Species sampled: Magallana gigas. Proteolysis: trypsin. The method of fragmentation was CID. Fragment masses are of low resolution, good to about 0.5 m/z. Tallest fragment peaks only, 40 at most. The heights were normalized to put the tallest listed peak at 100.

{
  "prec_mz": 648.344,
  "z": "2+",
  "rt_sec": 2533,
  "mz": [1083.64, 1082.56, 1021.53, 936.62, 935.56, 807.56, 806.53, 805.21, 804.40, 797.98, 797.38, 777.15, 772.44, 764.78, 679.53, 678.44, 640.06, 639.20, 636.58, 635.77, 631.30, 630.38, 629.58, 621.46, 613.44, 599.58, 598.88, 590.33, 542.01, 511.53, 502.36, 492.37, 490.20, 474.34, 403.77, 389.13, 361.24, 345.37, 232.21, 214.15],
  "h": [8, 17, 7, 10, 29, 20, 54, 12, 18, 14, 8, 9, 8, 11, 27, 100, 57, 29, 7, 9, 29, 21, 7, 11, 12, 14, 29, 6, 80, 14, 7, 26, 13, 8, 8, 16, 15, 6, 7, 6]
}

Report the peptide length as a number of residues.
It contains 11 residues.

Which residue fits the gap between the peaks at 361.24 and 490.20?
The difference is 128.96, which corresponds to glutamate (E), residue mass 129.04.

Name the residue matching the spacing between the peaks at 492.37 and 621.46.
Observed 129.09, residue mass 129.04, matched to glutamate (E).

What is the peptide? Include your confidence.
#1 VNFEKGEFIGR | high, 99%

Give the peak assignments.
y2 +GR 232.21, y3 +I 345.37, y4 +F 492.37, y5 +E 621.46, y6 +G 678.44, y7 +K 806.53, y7^2+ 403.77, y8 +E 935.56, y9 +F 1082.56, y9^2+ 542.01, y10^2+ +N 598.88, b3 +VNF 361.24, b4 +E 490.20, b7 +KGE 804.40, y4-H2O 474.34, prec-H2O^2+ 639.20, y6 isotope 679.53, y7 isotope 807.56, y8 isotope 936.62, y9 isotope 1083.64

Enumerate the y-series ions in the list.
y2, y3, y4, y5, y6, y7, y8, y9 and y10.

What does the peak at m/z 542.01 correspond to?
Ion y9^2+ is the peak at m/z 542.01: the last 9 residues (FEKGEFIGR), charge 2+.

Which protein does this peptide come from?
Pyruvate dehydrogenase phosphatase regulatory subunit, mitochondrial (A0A8W8K5Y5), residues 760 to 770; number of other genes with the same peptide: 7.